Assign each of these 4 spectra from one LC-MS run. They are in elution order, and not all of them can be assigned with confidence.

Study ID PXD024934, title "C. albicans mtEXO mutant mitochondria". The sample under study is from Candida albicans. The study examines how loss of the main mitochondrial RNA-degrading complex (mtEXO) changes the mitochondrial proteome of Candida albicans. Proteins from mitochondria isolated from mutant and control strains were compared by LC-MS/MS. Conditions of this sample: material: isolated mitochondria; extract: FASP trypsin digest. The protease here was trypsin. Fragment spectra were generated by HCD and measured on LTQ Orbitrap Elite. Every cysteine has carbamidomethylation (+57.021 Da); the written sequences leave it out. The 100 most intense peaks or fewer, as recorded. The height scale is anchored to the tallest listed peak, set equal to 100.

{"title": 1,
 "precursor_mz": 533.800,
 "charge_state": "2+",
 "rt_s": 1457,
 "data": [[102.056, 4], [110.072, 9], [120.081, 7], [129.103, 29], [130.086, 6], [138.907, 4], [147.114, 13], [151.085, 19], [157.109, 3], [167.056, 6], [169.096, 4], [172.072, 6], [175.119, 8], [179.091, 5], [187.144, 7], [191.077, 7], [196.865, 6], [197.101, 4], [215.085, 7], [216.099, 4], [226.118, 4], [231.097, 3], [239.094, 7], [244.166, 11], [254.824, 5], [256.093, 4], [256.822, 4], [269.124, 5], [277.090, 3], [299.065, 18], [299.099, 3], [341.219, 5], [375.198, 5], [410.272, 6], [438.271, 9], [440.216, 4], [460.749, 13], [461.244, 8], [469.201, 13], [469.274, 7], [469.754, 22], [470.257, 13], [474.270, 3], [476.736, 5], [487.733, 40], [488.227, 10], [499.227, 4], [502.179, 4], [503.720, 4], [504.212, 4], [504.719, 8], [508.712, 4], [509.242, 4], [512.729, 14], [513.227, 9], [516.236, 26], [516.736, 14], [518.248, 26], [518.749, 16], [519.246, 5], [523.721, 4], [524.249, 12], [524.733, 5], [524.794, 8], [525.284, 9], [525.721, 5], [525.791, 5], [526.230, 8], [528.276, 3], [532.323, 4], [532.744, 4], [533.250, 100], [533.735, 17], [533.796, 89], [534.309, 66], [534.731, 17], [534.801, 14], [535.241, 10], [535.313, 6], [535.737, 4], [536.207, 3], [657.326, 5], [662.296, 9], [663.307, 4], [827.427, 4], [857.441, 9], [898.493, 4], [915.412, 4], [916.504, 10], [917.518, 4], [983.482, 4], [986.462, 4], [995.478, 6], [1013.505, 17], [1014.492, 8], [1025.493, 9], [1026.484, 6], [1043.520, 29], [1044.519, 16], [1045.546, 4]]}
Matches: no reliable match

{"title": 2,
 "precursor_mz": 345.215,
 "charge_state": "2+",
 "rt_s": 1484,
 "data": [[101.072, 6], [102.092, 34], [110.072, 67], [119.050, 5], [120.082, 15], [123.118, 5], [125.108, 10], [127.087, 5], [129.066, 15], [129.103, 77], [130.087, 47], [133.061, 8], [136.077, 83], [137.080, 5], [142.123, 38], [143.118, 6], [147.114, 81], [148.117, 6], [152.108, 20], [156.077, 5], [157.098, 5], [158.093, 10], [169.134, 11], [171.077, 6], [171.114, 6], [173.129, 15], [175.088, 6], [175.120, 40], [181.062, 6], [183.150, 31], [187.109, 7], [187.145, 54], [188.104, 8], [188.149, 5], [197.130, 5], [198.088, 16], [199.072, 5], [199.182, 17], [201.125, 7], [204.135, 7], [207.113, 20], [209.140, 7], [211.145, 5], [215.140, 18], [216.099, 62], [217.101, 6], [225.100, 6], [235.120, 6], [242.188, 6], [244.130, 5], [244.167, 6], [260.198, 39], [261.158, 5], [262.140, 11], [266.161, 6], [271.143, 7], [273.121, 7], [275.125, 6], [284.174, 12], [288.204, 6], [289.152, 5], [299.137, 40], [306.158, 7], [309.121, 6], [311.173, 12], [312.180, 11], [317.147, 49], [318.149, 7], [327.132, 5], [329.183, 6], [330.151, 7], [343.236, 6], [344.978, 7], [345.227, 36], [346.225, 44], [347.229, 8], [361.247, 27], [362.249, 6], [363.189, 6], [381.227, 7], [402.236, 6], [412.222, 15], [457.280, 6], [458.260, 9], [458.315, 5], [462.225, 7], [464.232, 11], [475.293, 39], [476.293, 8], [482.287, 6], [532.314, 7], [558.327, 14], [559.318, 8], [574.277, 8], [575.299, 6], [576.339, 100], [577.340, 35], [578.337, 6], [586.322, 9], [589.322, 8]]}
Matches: unassigned

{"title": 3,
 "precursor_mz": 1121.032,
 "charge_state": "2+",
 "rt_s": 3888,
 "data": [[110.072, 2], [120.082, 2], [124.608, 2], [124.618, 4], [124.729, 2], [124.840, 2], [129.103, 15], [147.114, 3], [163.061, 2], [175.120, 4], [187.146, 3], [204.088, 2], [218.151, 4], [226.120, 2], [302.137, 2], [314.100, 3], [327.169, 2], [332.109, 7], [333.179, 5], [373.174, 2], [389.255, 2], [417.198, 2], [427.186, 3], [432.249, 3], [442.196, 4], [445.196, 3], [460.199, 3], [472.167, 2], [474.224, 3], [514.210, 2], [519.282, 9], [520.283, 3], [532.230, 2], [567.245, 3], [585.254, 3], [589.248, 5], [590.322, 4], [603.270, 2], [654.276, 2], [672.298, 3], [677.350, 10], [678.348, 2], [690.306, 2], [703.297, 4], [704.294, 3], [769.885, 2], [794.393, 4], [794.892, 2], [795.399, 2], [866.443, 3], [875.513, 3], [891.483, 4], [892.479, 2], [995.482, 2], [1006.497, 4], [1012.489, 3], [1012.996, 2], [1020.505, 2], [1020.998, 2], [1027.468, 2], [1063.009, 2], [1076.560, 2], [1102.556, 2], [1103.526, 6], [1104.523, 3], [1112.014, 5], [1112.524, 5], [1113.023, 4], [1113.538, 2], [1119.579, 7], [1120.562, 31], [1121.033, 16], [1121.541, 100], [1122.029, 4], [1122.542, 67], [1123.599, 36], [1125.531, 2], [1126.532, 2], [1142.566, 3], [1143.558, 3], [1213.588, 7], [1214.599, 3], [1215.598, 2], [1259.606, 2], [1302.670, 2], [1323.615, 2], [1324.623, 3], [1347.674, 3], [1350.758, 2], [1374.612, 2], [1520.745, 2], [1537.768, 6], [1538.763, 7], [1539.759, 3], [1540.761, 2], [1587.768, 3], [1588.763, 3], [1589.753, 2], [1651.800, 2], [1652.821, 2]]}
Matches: unidentified
Several fragments fit a peptide of similar m/z: DTKEDNPNIAFEFNSENKK/2 at m/z 1120.53, with y1 147.114, b5 589.248, y7 866.443, y8 995.482, b9 1027.468, y10 1213.588, b12 1374.612, y13 1537.768, y14 1651.800

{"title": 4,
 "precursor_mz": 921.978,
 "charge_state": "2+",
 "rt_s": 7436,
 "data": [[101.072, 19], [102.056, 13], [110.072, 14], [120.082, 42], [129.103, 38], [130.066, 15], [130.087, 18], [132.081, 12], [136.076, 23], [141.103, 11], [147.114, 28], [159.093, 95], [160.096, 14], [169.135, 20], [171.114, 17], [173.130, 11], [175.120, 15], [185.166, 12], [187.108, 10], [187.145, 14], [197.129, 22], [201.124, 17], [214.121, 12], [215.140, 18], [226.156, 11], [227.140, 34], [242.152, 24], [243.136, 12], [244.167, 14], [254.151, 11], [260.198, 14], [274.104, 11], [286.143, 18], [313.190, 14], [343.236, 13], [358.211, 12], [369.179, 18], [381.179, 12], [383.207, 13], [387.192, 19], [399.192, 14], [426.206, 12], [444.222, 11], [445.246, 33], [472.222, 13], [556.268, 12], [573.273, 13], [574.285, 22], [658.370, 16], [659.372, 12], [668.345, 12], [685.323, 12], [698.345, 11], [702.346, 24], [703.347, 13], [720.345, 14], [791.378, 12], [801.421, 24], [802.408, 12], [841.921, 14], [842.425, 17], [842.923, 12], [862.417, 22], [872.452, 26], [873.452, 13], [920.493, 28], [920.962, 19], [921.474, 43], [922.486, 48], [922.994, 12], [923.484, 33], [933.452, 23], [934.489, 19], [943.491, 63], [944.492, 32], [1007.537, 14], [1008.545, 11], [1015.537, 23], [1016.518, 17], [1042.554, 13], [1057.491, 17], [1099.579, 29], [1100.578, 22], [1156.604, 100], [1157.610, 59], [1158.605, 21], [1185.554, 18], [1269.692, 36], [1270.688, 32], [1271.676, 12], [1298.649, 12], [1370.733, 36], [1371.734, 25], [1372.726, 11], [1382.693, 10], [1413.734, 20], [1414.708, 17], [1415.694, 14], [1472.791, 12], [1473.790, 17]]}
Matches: no reliable match
Several fragments fit a peptide of similar m/z: GDLWTLGGVAAVQESGGPK/2 at m/z 921.48, with y1 147.114, y2 244.167, y4 358.211, b4 472.222, y6 574.285, y7 702.346, y9 872.452, y10 943.491, y11 1042.554, y12 1099.579, y15 1370.733